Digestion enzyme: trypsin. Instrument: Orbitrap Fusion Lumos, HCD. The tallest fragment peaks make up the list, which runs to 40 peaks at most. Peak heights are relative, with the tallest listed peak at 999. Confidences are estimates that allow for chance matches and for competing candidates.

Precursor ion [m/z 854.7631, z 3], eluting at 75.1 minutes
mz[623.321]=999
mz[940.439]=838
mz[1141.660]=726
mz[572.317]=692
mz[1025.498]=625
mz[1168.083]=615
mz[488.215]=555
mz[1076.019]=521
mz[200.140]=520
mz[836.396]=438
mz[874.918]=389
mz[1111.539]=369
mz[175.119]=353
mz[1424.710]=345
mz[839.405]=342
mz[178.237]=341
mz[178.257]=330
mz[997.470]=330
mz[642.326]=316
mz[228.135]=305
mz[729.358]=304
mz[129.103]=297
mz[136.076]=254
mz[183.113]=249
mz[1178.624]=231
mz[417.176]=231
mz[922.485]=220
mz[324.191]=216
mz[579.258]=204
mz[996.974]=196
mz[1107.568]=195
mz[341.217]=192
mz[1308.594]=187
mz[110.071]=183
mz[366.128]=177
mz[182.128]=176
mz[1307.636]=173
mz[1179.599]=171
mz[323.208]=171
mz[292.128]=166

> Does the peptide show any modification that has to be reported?
No, nothing to report.

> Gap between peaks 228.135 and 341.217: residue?
Gap: 113.082 | Match: leucine or isoleucine (L/I) | Residue mass: 113.084

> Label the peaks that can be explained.
y1+ +R at 175.12, y5+ at 572.32, y11++ at 623.32, y13++ +PD at 729.36, y15++ +GY at 839.41, y16++ +A at 874.92, y17++ +M at 940.44, y18++ +I at 996.97, y19++ +G at 1025.50, y20++ +T at 1076.02, y21++ +A at 1111.54, y22++ +L at 1168.08, b2+ +QV at 228.14, b3+ +L at 341.22, y8-H2O+ at 922.49, b3-H2O+ at 323.21, b3-NH3+ at 324.19, a2+ at 200.14, internal AGY at 292.13, imm(Y) at 136.08, y18++ isotope at 997.47

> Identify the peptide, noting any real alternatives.
QVLATGIMAGYPDGTFRPDQPATR, confident

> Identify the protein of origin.
N-acetylmuramoyl-L-alanine amidase (Moth_1272, Q2RJ03), residues 197 to 220.

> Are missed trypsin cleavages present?
No.